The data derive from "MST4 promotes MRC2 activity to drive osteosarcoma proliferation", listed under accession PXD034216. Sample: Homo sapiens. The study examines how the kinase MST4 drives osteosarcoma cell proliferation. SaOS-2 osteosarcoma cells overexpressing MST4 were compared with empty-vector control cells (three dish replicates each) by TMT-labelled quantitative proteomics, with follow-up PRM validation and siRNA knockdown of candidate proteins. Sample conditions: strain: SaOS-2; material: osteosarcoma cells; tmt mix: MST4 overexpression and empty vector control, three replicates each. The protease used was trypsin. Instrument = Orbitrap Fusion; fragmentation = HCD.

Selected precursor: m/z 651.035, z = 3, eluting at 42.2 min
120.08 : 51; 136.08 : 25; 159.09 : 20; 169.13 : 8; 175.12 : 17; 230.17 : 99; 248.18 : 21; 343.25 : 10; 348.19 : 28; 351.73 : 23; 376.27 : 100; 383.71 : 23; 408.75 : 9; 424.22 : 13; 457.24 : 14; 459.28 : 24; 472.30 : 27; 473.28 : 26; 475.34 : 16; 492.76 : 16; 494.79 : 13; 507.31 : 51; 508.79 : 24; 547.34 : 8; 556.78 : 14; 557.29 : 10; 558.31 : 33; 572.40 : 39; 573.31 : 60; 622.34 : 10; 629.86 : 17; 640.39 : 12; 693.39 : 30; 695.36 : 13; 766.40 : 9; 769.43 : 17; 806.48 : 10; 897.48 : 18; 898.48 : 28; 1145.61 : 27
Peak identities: 376.27 y1 +K(+229.16) | 507.31 y2 +M | 693.39 y3 +W | 806.48 y4 +I | 351.73 b2++ +(+229.16)-K(+229.16)D | 408.75 b3++ +N | 473.28 b4++ +E | 508.79 b5++ +A | 1145.61 b6 +E | 573.31 b6++ | 629.86 b7++ +I | 159.09 imm. W | 230.17 tag ion
Match: (+229.16)-K(+229.16)DNEAEIWMK(+229.16) (confidence 99%)
Elemental formula: C79[13C]12H146N17[15N]3O24S | Matched intensity: 49% | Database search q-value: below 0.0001 | Species: Homo sapiens | Observed mass: 1950.083 Da